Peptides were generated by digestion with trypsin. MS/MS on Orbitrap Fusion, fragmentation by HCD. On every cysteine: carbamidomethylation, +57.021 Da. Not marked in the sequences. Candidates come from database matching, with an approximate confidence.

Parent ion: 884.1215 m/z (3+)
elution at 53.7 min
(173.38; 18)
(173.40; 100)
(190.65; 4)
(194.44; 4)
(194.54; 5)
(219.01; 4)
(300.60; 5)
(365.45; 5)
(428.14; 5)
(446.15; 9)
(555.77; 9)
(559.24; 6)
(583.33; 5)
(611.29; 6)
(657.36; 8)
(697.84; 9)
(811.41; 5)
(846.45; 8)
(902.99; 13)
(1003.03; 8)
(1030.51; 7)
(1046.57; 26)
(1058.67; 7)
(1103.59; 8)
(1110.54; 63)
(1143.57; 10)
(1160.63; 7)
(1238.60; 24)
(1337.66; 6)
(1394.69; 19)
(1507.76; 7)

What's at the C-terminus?
R, arginine.

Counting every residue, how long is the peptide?
A total of 25 residues.

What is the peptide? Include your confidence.
#1 TGGDDISTVLALLGVQPEWDAISHR - 99%

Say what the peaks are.
y5 = 583.33, y9 = 1110.54, y9++ = 555.77, y10 = 1238.60, y11 = 1337.66, y12 = 1394.69, y12++ = 697.84, y13 = 1507.76, y15++ = 846.45, y16++ = 902.99, y19++ = 1046.57, y21++ = 1160.63, b5 = 446.15, b6 = 559.24, b11 = 1030.51, y10-NH3++ = 611.29, b5-H2O = 428.14